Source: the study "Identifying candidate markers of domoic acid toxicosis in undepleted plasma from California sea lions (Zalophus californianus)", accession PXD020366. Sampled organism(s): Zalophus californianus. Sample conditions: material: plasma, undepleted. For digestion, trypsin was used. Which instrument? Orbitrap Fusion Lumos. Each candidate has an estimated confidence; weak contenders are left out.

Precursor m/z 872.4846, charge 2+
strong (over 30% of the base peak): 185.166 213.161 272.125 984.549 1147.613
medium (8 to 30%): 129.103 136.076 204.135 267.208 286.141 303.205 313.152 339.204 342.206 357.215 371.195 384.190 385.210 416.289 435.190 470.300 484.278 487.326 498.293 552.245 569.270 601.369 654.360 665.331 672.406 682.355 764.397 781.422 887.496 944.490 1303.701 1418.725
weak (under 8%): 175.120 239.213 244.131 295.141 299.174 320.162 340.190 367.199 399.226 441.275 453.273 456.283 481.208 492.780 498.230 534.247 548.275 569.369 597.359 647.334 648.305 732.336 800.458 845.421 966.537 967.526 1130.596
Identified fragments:
204.135,y2
303.205,y3
416.289,y4
487.326,y5
601.369,y6
672.406,y7
800.458,y8
887.496,y9
984.549,y10
492.780,y10++
1147.613,y11
1303.701,y13
1418.725,y14
213.161,b2
441.275,b4
498.293,b5
597.359,b6
129.103,y1-H2O
470.300,y5-NH3
966.537,y10-H2O
967.526,y10-NH3
1130.596,y11-NH3
185.166,a2
569.369,a6
272.125,int. DGV
286.141,int. LDG
295.141,int. PSQ-H2O
299.174,int. NAL
313.152,int. PSQ
320.162,int. GVY
342.206,int. LLD
384.190,int. PSQA
385.210,int. LDGV
399.226,int. LLDG
435.190,int. DGVY
498.230,int. PSQAN
569.270,int. PSQANA
136.076,immonium Y
Leading candidate: VLLDGVYPSQANALVGK, confident
Modifications: none | Chemical formula: C79H130N20O24 | Calculated mass: 1742.9567 Da | Share of listed intensity explained: 72% | Protein: Complement C3 (C3, A0A6J2C6Z1) | Position in protein: 304-320 | Neutral mass: 1742.955 Da